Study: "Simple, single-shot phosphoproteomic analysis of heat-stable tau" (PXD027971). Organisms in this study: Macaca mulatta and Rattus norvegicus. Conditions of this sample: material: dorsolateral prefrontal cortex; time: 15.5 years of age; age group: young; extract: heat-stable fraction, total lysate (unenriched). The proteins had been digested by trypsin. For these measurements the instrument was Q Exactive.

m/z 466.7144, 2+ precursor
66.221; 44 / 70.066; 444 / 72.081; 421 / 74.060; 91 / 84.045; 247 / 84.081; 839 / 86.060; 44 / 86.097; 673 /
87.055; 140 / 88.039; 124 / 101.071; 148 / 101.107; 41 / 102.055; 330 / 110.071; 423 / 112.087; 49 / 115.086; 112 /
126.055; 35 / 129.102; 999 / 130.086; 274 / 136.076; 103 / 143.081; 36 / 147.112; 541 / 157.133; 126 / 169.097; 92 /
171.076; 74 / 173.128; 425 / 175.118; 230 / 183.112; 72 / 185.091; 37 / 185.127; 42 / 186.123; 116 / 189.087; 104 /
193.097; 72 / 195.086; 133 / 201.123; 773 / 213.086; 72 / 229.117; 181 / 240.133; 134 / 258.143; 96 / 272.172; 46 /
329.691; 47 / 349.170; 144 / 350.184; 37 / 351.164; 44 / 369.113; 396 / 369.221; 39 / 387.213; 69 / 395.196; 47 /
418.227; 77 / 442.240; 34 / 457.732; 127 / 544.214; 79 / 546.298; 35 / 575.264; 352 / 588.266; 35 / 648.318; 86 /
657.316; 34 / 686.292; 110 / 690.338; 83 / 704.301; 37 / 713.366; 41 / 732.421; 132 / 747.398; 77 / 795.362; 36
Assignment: DLEPESDK
Confidence in the match: 0.90
Error: +0.8 ppm | Backbone bonds with an ion: 4 of 7 | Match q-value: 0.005 | Protein: Apoptotic chromatin condensation inducer in the nucleus (ACIN1, A0A1D5QZ94) | Position in protein: 516-523 | Organism: Macaca mulatta
Matched peaks:
66.221; 44 [?] / 70.066; 444 [imm(P)] / 72.081; 421 [?] / 74.060; 91 [?] / 84.045; 247 [imm(E-H2O)] / 84.081; 839 [imm(K-NH3)] / 86.060; 44 [?] / 86.097; 673 [imm(L/I)] /
87.055; 140 [?] / 88.039; 124 [a(1)] / 101.071; 148 [?] / 101.107; 41 [imm(K)] / 102.055; 330 [imm(E)] / 110.071; 423 [?] / 112.087; 49 [?] / 115.086; 112 [?] /
126.055; 35 [?] / 129.102; 999 [y(1)-H2O] / 130.086; 274 [y(1)-NH3] / 136.076; 103 [?] / 143.081; 36 [?] / 147.112; 541 [y(1)] / 157.133; 126 [?] / 169.097; 92 [?] /
171.076; 74 [?] / 173.128; 425 [?] / 175.118; 230 [?] / 183.112; 72 [?] / 185.091; 37 [?] / 185.127; 42 [?] / 186.123; 116 [?] / 189.087; 104 [?] /
193.097; 72 [?] / 195.086; 133 [?] / 201.123; 773 [a(2)] / 213.086; 72 [?] / 229.117; 181 [b(2)] / 240.133; 134 [?] / 258.143; 96 [?] / 272.172; 46 [?] /
329.691; 47 [?] / 349.170; 144 [y(3)] / 350.184; 37 [?] / 351.164; 44 [?] / 369.113; 396 [?] / 369.221; 39 [?] / 387.213; 69 [?] / 395.196; 47 [?] /
418.227; 77 [?] / 442.240; 34 [?] / 457.732; 127 [?] / 544.214; 79 [?] / 546.298; 35 [?] / 575.264; 352 [y(5)] / 588.266; 35 [?] / 648.318; 86 [?] /
657.316; 34 [?] / 686.292; 110 [y(6)-H2O] / 690.338; 83 [?] / 704.301; 37 [y(6)] / 713.366; 41 [?] / 732.421; 132 [?] / 747.398; 77 [?] / 795.362; 36 [?]